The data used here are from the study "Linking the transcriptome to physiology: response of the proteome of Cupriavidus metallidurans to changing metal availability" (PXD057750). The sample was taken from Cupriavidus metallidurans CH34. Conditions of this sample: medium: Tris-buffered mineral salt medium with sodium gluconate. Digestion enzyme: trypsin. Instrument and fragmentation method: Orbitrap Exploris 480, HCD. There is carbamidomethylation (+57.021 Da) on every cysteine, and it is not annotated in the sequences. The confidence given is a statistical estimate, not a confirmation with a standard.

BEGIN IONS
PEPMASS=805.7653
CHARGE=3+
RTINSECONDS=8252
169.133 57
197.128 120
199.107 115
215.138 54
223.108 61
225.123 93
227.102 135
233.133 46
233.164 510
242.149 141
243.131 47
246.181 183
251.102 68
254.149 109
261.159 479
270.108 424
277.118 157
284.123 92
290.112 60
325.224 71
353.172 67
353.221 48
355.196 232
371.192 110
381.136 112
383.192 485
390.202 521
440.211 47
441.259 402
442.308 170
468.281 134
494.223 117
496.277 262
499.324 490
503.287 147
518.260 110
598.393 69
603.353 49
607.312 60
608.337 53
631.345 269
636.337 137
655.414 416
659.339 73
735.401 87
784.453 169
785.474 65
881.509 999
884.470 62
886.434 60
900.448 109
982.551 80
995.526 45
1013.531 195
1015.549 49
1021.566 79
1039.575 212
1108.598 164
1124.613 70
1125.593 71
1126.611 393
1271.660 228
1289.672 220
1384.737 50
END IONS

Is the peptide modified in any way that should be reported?
Modifications to report: none.

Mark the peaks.
246.181,y2
499.324,y5
598.393,y6
655.414,y7
784.453,y8
881.509,y9
441.259,y9^2
982.551,y10
1039.575,y11
261.159,b2
390.202,b3
503.287,b4
631.345,b5
900.448,b8
1013.531,b9
1126.611,b10
1289.672,b11
1021.566,y11-H2O
636.337,y13-H2O^2
1384.737,y14-H2O
884.470,y18-NH3^2
995.526,b9-H2O
1108.598,b10-H2O
1271.660,b11-H2O
233.164,a2
603.353,a5
169.133,internal PV-CO
197.128,internal PV
199.107,internal TP
223.108,internal YS-CO
227.102,internal PE
242.149,internal LQ
251.102,internal YS
254.149,internal VGP
270.108,internal PGD
277.118,internal FE
284.123,internal PEG
353.221,internal VGPV
371.192,internal ELQ
383.192,internal PGDL
440.211,internal PEGVG
496.277,internal PGDLI
518.260,internal FELQ
659.339,internal PGDLIY

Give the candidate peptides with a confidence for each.
LFELQPGDLIYSGTPEGVGPVVK
Posterior probability: 99%

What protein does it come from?
Probable 2-keto-4-pentenoate hydratase / 2-oxohepta-3-ene-1,7-dioic acid hydratase (Catechol pathway) oxidoreductase protein (Rmet_0279, Q1LRR1), residues 225 to 247.

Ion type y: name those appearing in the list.
y2, y5, y6, y7, y8, y9, y10 and y11.